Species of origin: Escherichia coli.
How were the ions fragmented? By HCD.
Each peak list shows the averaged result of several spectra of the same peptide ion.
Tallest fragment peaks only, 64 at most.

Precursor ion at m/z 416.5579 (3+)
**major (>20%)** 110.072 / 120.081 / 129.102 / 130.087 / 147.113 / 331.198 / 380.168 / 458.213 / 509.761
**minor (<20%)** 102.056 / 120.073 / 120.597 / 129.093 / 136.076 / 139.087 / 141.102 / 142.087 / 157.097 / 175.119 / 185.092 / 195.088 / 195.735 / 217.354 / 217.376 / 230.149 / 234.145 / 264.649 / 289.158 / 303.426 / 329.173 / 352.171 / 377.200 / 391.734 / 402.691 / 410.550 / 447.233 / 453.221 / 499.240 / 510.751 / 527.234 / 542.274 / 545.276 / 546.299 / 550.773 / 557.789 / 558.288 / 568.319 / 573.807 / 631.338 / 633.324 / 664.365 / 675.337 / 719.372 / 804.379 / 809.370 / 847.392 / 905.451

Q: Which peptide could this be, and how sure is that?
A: TKTLEEEKNR (confidence 99%)

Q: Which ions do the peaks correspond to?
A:
mz,ion
102.056,Imm-E
157.097,b3-H2O(2+)
175.119,y1
230.149,b2
264.649,y4-H2O(2+)
289.158,y2
329.173,y5-H2O(2+)
331.198,b3
402.691,y6(2+)
410.550,precursor-H2O(3+)
509.761,y8(2+)
546.299,y4
573.807,y9(2+)
675.337,y5
804.379,y6

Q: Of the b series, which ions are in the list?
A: b2 and b3.